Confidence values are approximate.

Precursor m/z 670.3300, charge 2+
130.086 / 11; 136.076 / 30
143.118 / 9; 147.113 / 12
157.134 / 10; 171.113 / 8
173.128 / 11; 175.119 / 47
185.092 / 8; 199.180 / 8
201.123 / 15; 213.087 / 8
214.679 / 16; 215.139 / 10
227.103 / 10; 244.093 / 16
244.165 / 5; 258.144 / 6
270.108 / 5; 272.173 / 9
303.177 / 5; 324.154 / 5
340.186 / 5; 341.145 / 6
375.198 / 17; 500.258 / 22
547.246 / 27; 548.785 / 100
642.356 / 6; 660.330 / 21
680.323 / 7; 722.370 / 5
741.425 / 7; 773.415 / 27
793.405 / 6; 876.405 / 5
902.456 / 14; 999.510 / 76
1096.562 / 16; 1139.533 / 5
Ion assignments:
m/z 143.12: int IG-CO
m/z 171.11: int IG
m/z 175.12: y1
m/z 185.09: int DP-CO
m/z 213.09: int DP
m/z 227.10: int PQ[+0.9840]
m/z 244.09: b3
m/z 270.11: int GDP
m/z 324.15: int PPQ[+0.9840]
m/z 340.19: int PQ[+0.9840]L
m/z 341.15: b4
m/z 375.20: y3
m/z 500.26: y9 2+
m/z 547.25: y5
m/z 548.79: y10 2+
m/z 660.33: y6
m/z 680.32: b7
m/z 773.42: y7
m/z 793.41: b8
m/z 902.46: y8
m/z 999.51: y9
m/z 1096.56: y10
Candidate: AGDPPQ[+0.9840]LIGN[+0.9840]AER (0.99)
Calculated mass: 1338.6416 Da; Error: +2.9 ppm; Precursor neutral mass: 1338.645 Da

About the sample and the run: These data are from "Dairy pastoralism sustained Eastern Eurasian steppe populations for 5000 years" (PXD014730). Sample conditions: organism: Homo sapiens (ancient); material: dental calculus; extract: demineralized, SP3 protein extraction. Digestion: trypsin. Instrument of acquisition: Q Exactive.